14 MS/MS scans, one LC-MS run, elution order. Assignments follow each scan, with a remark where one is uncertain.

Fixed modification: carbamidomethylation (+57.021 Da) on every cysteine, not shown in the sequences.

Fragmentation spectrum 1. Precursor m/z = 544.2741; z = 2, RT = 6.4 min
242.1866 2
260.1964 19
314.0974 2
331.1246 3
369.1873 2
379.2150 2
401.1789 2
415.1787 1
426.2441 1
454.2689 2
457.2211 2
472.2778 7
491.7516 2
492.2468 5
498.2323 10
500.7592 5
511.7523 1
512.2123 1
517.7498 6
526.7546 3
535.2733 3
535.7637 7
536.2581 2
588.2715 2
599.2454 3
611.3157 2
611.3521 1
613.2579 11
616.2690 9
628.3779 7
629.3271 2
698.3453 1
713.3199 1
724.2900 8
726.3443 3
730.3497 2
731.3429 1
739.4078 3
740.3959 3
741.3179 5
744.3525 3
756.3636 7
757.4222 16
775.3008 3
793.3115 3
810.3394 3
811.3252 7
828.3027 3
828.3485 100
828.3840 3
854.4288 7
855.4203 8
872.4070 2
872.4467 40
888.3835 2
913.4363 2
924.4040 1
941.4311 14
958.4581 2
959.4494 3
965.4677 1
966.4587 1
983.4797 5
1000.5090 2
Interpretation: SQDERPDIK (prob. 99%)
Peak annotations: 260.1964 [y(2)]; 472.2778 [y(4)]; 628.3779 [y(5)]; 757.4222 [y(6)]; 379.2150 [y(6)²⁺]; 872.4467 [y(7)]; 1000.5090 [y(8)]; 500.7592 [y(8)²⁺]; 331.1246 [b(3)]; 616.2690 [b(5)]; 713.3199 [b(6)]; 828.3485 [b(7)]; 941.4311 [b(8)]; 242.1866 [y(2)-H2O]; 454.2689 [y(4)-H2O]; 611.3521 [y(5)-NH3]; 739.4078 [y(6)-H2O]; 740.3959 [y(6)-NH3]; 854.4288 [y(7)-H2O]; 855.4203 [y(7)-NH3]; 983.4797 [y(8)-NH3]; 491.7516 [y(8)-H2O²⁺]; 492.2468 [y(8)-NH3²⁺]; 314.0974 [b(3)-NH3]; 599.2454 [b(5)-NH3]; 810.3394 [b(7)-H2O]; 811.3252 [b(7)-NH3]; 924.4040 [b(8)-NH3]; 588.2715 [a(5)]; 913.4363 [a(8)]; 535.2733 [p-H2O²⁺]; 535.7637 [p-NH3²⁺]; 369.1873 [internal RPD]; 401.1789 [internal DER]; 498.2323 [internal DERP]

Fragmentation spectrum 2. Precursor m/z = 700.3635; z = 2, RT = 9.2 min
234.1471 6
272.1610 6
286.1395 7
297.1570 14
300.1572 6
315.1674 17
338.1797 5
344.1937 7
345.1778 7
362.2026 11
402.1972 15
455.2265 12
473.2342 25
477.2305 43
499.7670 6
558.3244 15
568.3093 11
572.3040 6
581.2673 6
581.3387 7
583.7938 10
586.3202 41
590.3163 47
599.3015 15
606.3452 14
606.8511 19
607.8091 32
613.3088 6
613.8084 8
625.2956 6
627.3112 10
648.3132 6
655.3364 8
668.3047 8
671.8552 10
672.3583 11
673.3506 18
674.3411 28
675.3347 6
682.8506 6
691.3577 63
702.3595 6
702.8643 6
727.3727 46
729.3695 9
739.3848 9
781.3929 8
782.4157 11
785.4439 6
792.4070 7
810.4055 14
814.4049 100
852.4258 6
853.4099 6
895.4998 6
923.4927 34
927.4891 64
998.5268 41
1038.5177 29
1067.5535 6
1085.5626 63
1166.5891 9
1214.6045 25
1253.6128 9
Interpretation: unknown

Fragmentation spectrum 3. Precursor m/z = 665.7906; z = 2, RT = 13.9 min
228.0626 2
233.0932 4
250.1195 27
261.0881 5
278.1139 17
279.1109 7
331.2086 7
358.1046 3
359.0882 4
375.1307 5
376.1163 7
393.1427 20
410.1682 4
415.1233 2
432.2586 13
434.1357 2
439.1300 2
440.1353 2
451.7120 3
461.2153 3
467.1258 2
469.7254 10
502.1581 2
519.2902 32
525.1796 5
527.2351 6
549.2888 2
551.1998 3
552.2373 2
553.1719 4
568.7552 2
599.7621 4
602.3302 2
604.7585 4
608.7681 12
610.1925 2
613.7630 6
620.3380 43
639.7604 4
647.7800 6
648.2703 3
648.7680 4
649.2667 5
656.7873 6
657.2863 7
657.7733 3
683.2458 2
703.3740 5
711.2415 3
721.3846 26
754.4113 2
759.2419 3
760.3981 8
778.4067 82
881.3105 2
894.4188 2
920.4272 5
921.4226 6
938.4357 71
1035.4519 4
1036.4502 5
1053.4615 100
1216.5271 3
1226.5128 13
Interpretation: none found

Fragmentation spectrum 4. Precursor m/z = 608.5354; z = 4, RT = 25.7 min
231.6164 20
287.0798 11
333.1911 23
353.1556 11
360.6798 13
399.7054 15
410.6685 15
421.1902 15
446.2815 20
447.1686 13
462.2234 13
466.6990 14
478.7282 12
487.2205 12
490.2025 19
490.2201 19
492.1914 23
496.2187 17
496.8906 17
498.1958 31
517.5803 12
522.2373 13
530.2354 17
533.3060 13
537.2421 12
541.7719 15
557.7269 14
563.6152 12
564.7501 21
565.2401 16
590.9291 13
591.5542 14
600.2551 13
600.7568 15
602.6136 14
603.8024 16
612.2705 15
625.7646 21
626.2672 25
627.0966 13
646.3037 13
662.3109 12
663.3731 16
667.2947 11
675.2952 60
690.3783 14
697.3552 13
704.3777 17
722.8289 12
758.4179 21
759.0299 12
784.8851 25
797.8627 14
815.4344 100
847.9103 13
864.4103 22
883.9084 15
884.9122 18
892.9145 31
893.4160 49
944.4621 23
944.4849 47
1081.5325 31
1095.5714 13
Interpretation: HGTGHGVGCCLNVHEGPQSIGTR isolated at M+1 (prob. 99%)
Peak annotations: 333.1911 [y(3)]; 533.3060 [y(5)]; 758.4179 [y(7)]; 815.4344 [y(8)]; 944.4849 [y(9)]; 1081.5325 [y(10)]; 704.3777 [y(13)²⁺]; 864.4103 [y(15)²⁺]; 892.9145 [y(16)²⁺]; 353.1556 [b(4)]; 490.2201 [b(5)]; 646.3037 [b(7)]; 625.7646 [b(12)²⁺]; 675.2952 [b(13)²⁺]; 496.2187 [b(14)³⁺]; 399.7054 [y(8)-NH3²⁺]; 883.9084 [y(16)-H2O²⁺]; 462.2234 [a(5)]; 626.2672 [b(12)²⁺ 13C]; 893.4160 [y(16)²⁺ 13C]

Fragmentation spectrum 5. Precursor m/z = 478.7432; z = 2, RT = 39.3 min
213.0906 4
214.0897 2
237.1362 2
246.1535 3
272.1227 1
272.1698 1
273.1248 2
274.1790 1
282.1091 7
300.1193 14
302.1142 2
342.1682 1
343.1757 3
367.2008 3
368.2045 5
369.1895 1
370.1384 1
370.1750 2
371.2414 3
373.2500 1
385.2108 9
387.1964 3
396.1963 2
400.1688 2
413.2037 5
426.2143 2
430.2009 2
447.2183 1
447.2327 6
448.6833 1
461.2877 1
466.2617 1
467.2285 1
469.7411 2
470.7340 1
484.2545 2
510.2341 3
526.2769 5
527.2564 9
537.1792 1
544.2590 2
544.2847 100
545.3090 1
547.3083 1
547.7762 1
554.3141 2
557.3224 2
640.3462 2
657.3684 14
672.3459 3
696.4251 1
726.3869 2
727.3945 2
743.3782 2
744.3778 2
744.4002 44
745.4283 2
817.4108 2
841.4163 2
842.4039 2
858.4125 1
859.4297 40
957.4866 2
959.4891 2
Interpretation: PDSLPSNAR (prob. 99%)
Peak annotations: 246.1535 [y(2)]; 447.2327 [y(4)]; 544.2847 [y(5)]; 657.3684 [y(6)]; 744.4002 [y(7)]; 859.4297 [y(8)]; 300.1193 [b(3)]; 413.2037 [b(4)]; 343.1757 [y(3)-NH3]; 430.2009 [y(4)-NH3]; 526.2769 [y(5)-H2O]; 527.2564 [y(5)-NH3]; 640.3462 [y(6)-NH3]; 726.3869 [y(7)-H2O]; 841.4163 [y(8)-H2O]; 842.4039 [y(8)-NH3]; 282.1091 [b(3)-H2O]; 272.1227 [a(3)]; 385.2108 [a(4)]; 469.7411 [p-H2O²⁺]; 370.1750 [internal PSNA]

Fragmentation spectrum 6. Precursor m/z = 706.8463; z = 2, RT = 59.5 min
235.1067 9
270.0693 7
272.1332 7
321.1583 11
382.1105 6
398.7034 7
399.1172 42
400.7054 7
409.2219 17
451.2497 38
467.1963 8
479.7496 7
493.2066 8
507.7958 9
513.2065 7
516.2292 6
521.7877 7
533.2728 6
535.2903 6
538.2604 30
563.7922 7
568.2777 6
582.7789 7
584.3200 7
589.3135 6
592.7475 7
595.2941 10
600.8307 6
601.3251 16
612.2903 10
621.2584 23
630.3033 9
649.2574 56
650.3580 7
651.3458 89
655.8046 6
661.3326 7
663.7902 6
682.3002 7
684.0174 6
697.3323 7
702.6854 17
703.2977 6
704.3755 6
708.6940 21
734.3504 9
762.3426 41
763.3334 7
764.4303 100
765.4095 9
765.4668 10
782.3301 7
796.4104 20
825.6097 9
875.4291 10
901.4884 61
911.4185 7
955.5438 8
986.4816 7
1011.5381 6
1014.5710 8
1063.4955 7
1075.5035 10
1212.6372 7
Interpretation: DN(-nh3)GELHIIEAYR (prob. 70%)
Peak annotations: 409.2219 [y(3)]; 538.2604 [y(4)]; 651.3458 [y(5)]; 764.4303 [y(6)]; 901.4884 [y(7)]; 451.2497 [y(7)²⁺]; 1014.5710 [y(8)]; 507.7958 [y(8)²⁺]; 600.8307 [y(10)²⁺]; 270.0693 [b(3)]; 399.1172 [b(4)]; 649.2574 [b(6)]; 762.3426 [b(7)]; 875.4291 [b(8)]; 1075.5035 [b(10)]; 321.1583 [y(2)-NH3]; 563.7922 [y(9)-NH3²⁺]; 621.2584 [a(6)]; 734.3504 [a(7)]; 235.1067 [internal AY]

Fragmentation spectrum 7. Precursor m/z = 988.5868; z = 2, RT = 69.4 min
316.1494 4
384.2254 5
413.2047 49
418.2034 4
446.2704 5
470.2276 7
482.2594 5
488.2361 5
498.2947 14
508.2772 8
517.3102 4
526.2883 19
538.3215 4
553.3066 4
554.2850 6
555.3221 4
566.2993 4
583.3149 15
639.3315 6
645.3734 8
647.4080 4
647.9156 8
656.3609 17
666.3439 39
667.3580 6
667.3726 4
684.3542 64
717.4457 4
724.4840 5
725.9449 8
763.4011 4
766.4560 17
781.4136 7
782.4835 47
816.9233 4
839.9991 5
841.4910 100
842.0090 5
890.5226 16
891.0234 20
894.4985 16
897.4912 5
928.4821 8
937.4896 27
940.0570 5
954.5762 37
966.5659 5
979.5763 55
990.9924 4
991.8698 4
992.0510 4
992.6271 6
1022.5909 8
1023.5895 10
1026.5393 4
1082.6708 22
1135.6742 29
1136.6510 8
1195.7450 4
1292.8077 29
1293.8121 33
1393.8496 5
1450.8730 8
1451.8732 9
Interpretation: PVTDIGTPIKIPVGAATLGR (prob. 99%)
Peak annotations: 446.2704 [y(4)]; 517.3102 [y(5)]; 645.3734 [y(7)]; 841.4910 [y(9)]; 954.5762 [y(10)]; 1082.6708 [y(11)]; 1195.7450 [y(12)]; 1292.8077 [y(13)]; 1393.8496 [y(14)]; 1450.8730 [y(15)]; 725.9449 [y(15)²⁺]; 782.4835 [y(16)²⁺]; 839.9991 [y(17)²⁺]; 890.5226 [y(18)²⁺]; 940.0570 [y(19)²⁺]; 413.2047 [b(4)]; 526.2883 [b(5)]; 583.3149 [b(6)]; 684.3542 [b(7)]; 781.4136 [b(8)]; 894.4985 [b(9)]; 1022.5909 [b(10)]; 1135.6742 [b(11)]; 508.2772 [b(5)-H2O]; 666.3439 [b(7)-H2O]; 763.4011 [b(8)-H2O]; 498.2947 [a(5)]; 656.3609 [a(7)]; 979.5763 [p-H2O²⁺]; 316.1494 [internal VTD]; 891.0234 [y(18)²⁺ 13C]; 1293.8121 [y(13) 13C]; 1451.8732 [y(15) 13C]

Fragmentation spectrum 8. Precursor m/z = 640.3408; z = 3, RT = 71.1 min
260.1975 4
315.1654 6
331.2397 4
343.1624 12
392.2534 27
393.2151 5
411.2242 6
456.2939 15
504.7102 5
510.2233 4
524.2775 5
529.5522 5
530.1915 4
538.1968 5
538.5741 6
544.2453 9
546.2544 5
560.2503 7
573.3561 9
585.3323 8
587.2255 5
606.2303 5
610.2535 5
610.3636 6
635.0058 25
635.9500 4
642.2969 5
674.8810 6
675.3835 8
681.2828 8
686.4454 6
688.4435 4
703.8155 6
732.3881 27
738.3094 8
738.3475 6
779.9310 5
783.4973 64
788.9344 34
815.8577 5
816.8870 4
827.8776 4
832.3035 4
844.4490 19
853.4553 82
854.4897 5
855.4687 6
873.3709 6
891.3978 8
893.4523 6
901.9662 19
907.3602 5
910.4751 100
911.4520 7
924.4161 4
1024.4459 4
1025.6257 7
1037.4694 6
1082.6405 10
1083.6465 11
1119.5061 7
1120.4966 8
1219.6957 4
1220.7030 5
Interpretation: no reliable match

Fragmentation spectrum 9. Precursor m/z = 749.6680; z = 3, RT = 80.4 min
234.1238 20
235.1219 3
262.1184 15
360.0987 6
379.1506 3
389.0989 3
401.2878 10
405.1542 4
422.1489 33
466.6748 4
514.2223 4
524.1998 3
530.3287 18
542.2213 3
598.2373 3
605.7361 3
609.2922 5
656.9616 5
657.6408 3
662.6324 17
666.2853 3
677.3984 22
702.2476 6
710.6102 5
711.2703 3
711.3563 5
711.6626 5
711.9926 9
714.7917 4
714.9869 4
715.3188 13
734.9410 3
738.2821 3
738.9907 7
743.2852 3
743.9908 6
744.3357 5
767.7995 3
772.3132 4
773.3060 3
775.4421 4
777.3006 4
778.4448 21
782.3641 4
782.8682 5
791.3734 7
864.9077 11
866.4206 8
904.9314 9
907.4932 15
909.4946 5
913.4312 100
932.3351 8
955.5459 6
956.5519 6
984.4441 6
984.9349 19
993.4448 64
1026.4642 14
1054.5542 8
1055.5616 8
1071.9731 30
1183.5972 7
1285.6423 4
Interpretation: NFCPFCHSE(me)FETFEILR (prob. 55%)
Peak annotations: 401.2878 [y(3)]; 530.3287 [y(4)]; 677.3984 [y(5)]; 778.4448 [y(6)]; 907.4932 [y(7)]; 1054.5542 [y(8)]; 711.3563 [y(11)²⁺]; 791.3734 [y(12)²⁺]; 864.9077 [y(13)²⁺]; 913.4312 [y(14)²⁺]; 609.2922 [y(14)³⁺]; 993.4448 [y(15)²⁺]; 662.6324 [y(15)³⁺]; 262.1184 [b(2)]; 422.1489 [b(3)]; 782.3641 [y(12)-H2O²⁺]; 984.4441 [y(15)-H2O²⁺]; 984.9349 [y(15)-NH3²⁺]; 777.3006 [b(12)-NH3²⁺]; 234.1238 [a(2)]; 743.9908 [p-NH3³⁺]; 542.2213 [internal PFCH]; 772.3132 [internal PFCHSE(me)]; 782.8682 [y(12)-H2O²⁺ 13C]; 1055.5616 [y(8) 13C]

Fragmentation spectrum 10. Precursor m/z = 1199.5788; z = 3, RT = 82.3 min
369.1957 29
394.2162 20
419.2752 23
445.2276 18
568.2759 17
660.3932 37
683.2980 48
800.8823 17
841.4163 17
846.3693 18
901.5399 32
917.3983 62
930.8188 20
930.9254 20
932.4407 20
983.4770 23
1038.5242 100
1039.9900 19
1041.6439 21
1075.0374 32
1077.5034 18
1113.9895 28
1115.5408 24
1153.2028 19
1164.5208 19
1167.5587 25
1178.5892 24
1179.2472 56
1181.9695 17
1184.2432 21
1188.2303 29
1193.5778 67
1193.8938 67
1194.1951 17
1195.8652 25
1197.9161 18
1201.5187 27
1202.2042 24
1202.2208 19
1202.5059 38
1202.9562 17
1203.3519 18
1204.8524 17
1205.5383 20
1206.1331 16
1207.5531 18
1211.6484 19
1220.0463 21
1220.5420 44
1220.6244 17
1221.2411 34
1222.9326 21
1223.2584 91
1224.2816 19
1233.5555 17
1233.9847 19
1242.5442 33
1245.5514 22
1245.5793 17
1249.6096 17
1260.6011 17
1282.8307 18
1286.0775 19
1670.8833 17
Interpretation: no confident match

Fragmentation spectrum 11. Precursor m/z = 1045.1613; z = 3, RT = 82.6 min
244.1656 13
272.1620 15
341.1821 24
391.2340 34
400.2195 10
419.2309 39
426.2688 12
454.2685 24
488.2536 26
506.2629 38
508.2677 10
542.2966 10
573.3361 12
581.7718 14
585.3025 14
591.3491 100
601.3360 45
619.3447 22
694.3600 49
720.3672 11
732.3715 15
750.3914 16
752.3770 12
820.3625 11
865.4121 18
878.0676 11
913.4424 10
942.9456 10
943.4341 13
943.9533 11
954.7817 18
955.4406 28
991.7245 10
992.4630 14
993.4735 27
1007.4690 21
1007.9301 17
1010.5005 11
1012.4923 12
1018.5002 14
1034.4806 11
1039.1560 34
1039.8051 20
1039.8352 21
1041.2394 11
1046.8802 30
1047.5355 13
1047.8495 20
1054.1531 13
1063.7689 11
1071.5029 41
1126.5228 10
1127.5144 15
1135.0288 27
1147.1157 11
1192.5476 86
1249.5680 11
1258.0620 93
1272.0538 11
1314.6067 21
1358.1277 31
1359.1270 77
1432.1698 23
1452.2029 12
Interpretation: TGLFSLMNKQQ(deam)DSDEHSLEMHLPYIAK (prob. 40%) or TGLFSLMN(deam)KQQDSDEHSLEMHLPYIAK (prob. 25%) or TGLFSLMNKQ(deam)QDSDEHSLEMHLPYIAK (prob. 5%)
Peak annotations (first sequence): 591.3491 [y(5)]; 942.9456 [y(16)²⁺]; 1007.4690 [y(17)²⁺]; 1071.5029 [y(18)²⁺]; 1192.5476 [y(20)²⁺]; 1258.0620 [y(21)²⁺]; 1314.6067 [y(22)²⁺]; 1358.1277 [y(23)²⁺]; 954.7817 [y(24)³⁺]; 272.1620 [b(3)]; 419.2309 [b(4)]; 506.2629 [b(5)]; 619.3447 [b(6)]; 750.3914 [b(7)]; 542.2966 [y(9)-H2O²⁺]; 1126.5228 [y(19)-H2O²⁺]; 1249.5680 [y(21)-NH3²⁺]; 488.2536 [b(5)-H2O]; 601.3360 [b(6)-H2O]; 732.3715 [b(7)-H2O]; 244.1656 [a(3)]; 391.2340 [a(4)]; 1039.1560 [p-H2O³⁺]

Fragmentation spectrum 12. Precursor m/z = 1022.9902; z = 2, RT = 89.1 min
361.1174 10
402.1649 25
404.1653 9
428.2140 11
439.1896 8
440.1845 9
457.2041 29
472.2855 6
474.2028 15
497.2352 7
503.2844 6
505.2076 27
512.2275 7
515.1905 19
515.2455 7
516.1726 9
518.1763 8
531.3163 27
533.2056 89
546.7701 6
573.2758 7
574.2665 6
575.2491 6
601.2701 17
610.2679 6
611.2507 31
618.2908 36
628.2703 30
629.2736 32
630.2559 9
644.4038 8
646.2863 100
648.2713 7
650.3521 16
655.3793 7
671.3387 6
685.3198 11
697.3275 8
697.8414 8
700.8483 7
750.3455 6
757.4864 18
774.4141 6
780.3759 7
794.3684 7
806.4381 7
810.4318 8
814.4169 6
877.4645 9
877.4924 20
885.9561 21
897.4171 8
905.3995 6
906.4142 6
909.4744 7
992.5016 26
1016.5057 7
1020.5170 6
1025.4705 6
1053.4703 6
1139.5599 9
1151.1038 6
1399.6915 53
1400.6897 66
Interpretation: ATNDMIPYFN(deam)AGVFLENK (prob. 98%)
Peak annotations: 503.2844 [y(4)]; 650.3521 [y(5)]; 806.4381 [y(7)]; 877.4645 [y(8)]; 992.5016 [y(9)]; 1139.5599 [y(10)]; 1399.6915 [y(12)]; 402.1649 [b(4)]; 533.2056 [b(5)]; 646.2863 [b(6)]; 906.4142 [b(8)]; 1053.4703 [b(9)]; 515.1905 [b(5)-H2O]; 516.1726 [b(5)-NH3]; 628.2703 [b(6)-H2O]; 505.2076 [a(5)]; 618.2908 [a(6)]; 1025.4705 [a(9)]; 361.1174 [internal NDM]; 474.2028 [internal NDMI]; 1400.6897 [y(12) 13C]

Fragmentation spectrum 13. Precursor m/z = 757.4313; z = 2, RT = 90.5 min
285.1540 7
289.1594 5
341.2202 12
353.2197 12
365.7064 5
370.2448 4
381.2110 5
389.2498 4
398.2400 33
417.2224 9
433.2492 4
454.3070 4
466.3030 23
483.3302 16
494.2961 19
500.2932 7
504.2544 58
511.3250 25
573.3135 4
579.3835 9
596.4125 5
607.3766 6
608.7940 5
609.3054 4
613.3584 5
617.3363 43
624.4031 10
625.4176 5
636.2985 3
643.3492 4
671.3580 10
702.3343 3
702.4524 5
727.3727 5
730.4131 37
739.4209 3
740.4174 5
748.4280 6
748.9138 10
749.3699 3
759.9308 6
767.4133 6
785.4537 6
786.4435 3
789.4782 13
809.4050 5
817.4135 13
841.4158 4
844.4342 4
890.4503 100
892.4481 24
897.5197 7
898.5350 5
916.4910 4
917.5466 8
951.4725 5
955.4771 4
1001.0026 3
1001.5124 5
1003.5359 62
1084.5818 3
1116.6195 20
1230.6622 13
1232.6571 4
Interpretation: LGLNLLCLLSQNR (prob. 99%)
Peak annotations: 289.1594 [y(2)]; 417.2224 [y(3)]; 504.2544 [y(4)]; 617.3363 [y(5)]; 730.4131 [y(6)]; 890.4503 [y(7)]; 1003.5359 [y(8)]; 1116.6195 [y(9)]; 1230.6622 [y(10)]; 398.2400 [b(4)]; 511.3250 [b(5)]; 624.4031 [b(6)]; 897.5197 [b(8)]; 381.2110 [b(4)-NH3]; 494.2961 [b(5)-NH3]; 607.3766 [b(6)-NH3]; 767.4133 [b(7)-NH3]; 370.2448 [a(4)]; 483.3302 [a(5)]; 596.4125 [a(6)]; 748.4280 [p-H2O²⁺]; 748.9138 [p-NH3²⁺]; 285.1540 [internal GLN]; 341.2202 [internal LNL]; 500.2932 [internal LLCL]

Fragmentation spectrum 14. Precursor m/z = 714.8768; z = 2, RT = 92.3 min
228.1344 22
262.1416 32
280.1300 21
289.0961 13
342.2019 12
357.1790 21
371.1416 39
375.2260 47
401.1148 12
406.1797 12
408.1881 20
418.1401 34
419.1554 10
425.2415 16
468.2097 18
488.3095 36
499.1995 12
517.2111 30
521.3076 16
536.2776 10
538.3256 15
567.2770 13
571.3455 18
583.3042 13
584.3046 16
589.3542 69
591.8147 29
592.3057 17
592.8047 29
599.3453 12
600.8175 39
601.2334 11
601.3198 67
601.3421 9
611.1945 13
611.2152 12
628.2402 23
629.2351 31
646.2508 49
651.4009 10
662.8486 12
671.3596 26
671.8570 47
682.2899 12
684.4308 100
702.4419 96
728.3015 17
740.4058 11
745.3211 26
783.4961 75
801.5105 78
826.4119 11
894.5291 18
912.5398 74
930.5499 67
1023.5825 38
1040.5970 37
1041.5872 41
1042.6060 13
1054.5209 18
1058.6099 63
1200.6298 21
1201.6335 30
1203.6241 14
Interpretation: DICQEVLT(-h2o)LLDK (prob. 80%)
Peak annotations: 262.1416 [y(2)]; 375.2260 [y(3)]; 488.3095 [y(4)]; 571.3455 [y(5)]; 684.4308 [y(6)]; 783.4961 [y(7)]; 912.5398 [y(8)]; 1040.5970 [y(9)]; 1200.6298 [y(10)]; 600.8175 [y(10)²⁺]; 517.2111 [b(4)]; 646.2508 [b(5)]; 745.3211 [b(6)]; 1054.5209 [b(9)]; 894.5291 [y(8)-H2O]; 1023.5825 [y(9)-NH3]; 591.8147 [y(10)-H2O²⁺]; 592.3057 [y(10)-NH3²⁺]; 371.1416 [b(3)-H2O]; 499.1995 [b(4)-H2O]; 628.2402 [b(5)-H2O]; 728.3015 [b(6)-NH3]; 289.0961 [internal CQ]; 342.2019 [internal EVL]; 357.1790 [internal QEV]; 418.1401 [internal CQE]; 425.2415 [internal EVLT(-h2o)]; 1201.6335 [y(10) 13C]

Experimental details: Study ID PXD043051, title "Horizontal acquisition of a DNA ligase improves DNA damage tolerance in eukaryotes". The sample was prepared from Adineta vaga. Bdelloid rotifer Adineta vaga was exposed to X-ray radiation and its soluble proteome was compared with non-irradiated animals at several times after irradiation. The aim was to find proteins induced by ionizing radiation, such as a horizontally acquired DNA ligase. Soluble protein extraction by Dounce lysis, dialysis, FASP tryptic digestion, nanoUHPLC (C18 25 cm) on timsTOF Pro (Bruker) nanoLC-MS/MS. Experimental condition: material: whole animal soluble protein extract. Enzyme: trypsin. The instrument was timsTOF Pro.